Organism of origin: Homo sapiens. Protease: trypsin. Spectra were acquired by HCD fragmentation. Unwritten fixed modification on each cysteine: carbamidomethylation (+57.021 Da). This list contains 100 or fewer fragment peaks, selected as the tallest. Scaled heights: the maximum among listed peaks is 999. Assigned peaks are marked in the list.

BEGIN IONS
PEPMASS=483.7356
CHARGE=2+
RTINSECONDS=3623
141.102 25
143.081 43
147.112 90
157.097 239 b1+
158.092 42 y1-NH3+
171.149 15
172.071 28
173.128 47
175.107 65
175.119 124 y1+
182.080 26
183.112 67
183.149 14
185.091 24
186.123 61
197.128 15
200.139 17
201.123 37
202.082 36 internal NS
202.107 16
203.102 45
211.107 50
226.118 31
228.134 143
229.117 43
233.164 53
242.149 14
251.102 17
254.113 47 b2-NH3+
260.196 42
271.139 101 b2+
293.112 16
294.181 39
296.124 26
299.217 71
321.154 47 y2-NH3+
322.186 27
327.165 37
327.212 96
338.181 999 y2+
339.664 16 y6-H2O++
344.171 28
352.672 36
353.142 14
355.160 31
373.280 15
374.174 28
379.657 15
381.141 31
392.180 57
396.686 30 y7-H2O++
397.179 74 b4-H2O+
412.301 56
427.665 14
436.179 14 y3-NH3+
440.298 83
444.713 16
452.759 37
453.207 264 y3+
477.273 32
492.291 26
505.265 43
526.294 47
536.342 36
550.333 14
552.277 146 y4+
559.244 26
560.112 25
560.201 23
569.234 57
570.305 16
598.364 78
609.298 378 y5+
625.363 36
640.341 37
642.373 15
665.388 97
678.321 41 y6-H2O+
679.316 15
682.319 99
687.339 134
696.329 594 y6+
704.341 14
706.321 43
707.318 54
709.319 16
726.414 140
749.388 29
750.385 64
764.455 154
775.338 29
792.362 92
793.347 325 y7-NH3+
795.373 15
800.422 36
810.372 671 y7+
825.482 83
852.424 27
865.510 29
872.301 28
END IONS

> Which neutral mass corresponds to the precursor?
With 1.00728 as the proton mass, (m/z − 1.00728) × 2 = 965.457 Da.

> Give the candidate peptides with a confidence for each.
[Carbamyl]-LNSGVDYR
Probability: 99%
Probably mixed in: TTVEYLIK [z=2] - y1+ 147.112, b2+ 203.102, y2+ 260.196, y3+ 373.280, y4+ 536.342, y5+ 665.388, y6+ 764.455